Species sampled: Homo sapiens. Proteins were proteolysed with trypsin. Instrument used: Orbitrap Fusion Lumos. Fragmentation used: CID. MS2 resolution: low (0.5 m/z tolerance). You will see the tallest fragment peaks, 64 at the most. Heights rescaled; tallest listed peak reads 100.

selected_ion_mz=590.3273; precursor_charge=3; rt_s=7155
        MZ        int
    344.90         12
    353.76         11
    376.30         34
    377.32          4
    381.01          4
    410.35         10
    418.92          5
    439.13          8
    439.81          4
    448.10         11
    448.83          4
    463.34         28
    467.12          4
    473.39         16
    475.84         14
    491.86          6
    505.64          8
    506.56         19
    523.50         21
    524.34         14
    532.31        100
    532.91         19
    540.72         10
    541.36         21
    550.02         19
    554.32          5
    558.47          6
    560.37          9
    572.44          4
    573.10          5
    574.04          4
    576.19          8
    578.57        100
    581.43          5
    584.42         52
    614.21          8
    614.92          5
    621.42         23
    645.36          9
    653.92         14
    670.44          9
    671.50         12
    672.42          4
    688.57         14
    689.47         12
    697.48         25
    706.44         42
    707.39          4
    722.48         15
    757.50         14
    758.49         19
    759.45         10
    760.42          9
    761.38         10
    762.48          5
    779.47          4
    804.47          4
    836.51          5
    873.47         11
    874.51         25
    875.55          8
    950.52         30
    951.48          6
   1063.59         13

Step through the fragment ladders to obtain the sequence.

At charge 3+, a precursor m/z of 590.3273 gives a neutral mass of 1767.960 Da.

y ladder (C-terminus first), start = water + proton (19.018):
y1 376.30: +357.28 = K(+229.16)
y2 463.34: +87.04 = S
y3 578.57: +115.23 = D
y4 706.44: +127.87 = Q
Gap from the last y ion to MH+: 1062.53 = a gap, not read here

b ions, from the N-terminus, starting at a proton (1.007):
b1 377.32: +376.31 = F with the terminal +229.16
b3 621.42: +244.10 = a gap that could be D + E, or F + P, or L/I + M, or M(+15.99) + P
b4 722.48: +101.06 = T
b5 779.47: +56.99 = G
b6 836.51: +57.04 = G
b7 950.52: +114.01 = N
b8 1063.59: +113.07 = L/I

Putting the steps together: [TMT6plex]-F[244.10]TGGNLQDSK[TMT6plex]. This is not a full sequence. Read L as L or I.

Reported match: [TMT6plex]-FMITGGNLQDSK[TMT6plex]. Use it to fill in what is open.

- MI: calculated 244.125, observed 244.10
Peptide mass: 1767.960 Da (calculated).

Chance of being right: 0.99
Peak assignments: 578.57 is y3 | 532.31 is b8++ | 584.42 is parent-H2O+++ | 706.44 is y4 | 376.30 is y1 | 950.52 is b7 | 463.34 is y2 | 621.42 is b3 | 523.50 is b8-H2O++ | 722.48 is b4 | 653.92 is b10++ | 475.84 is b7++ | 1063.59 is b8 | 353.76 is y4++ | 560.37 is y3-H2O | 951.48 is b7 isotope | 418.92 is b6++ | 836.51 is b6 | 377.32 is b1 | 707.39 is y4 isotope | 779.47 is b5